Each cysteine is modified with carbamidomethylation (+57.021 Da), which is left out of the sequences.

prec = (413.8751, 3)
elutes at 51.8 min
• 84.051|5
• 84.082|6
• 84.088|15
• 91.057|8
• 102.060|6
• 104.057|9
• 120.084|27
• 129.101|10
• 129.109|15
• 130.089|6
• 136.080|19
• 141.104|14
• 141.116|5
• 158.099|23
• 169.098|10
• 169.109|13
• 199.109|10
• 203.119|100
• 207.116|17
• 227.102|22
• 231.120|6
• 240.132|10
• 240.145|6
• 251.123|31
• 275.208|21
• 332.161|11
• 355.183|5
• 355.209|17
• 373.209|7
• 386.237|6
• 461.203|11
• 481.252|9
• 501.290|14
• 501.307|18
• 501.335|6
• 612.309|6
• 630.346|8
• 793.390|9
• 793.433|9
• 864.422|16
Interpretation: FMPAYEPEKK (prob. 0.90)
Modifications: none; Monoisotopic mass: 1238.6005 Da; Error: +2.4 ppm; Intensity explained: 19%; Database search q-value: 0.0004; Species: Helicobacter pylori; Residues whose order the peaks leave open: F1-M2, P3-Y5, P7-E8
Marked peaks: y2 = 275.208, y4 = 501.307, y5 = 630.346, y8++ = 481.252, y1-H2O = 129.101, y3-H2O = 386.237, a2 = 251.123, imm K-NH3 = 84.082

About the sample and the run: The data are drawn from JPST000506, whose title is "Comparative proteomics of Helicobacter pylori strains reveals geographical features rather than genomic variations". The sample: organism: Helicobacter pylori. Proteins were digested with trypsin.